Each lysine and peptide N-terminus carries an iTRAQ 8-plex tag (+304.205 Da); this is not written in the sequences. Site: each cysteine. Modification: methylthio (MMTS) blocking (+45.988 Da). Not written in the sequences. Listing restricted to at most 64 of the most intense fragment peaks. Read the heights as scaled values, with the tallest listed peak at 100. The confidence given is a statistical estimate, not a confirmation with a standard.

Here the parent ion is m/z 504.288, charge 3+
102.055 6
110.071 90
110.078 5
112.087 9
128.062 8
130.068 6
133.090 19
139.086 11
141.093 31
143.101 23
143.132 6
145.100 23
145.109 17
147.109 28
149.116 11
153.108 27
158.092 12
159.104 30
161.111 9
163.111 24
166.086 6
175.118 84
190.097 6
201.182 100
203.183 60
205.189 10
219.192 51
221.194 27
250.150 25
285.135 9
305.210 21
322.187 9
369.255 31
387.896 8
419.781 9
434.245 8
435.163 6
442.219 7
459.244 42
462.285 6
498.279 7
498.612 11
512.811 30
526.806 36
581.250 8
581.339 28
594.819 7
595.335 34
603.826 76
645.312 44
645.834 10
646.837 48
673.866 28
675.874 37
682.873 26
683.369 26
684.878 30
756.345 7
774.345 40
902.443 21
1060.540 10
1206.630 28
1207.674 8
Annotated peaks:
mz,ion
175.118,y1
322.187,y2
459.244,y3
645.312,y5
774.345,y6
369.255,b1++
462.285,b3++
526.806,b4++
595.335,b5++
158.092,y1-NH3
442.219,y3-NH3
756.345,y6-H2O
498.279,precursor-H2O+++
498.612,precursor-NH3+++
102.055,imm E
110.071,imm H
112.087,imm R-NH3
305.210,tag ion
What it could be:
- KEGEHFR, 0.99
Modified residues: only the fixed ones; Chemical formula: C53[13C]14H107N19[15N]2O18; Monoisotopic mass: 1509.8513 Da; Intensity explained: 33%; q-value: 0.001; Precursor neutral mass: 1509.842 Da; Order not fixed by the main ion series: none

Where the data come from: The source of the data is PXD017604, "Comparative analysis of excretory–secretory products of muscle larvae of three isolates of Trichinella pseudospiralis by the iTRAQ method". The sample comes from Trichinella pseudospiralis. Recorded for this sample: material: excretory-secretory products of muscle larvae; time: muscle larva stage; isolates mixed: USA, Australia, Russia (2 channels each). The digesting enzyme was trypsin. Mass spectrometer used: Q Exactive.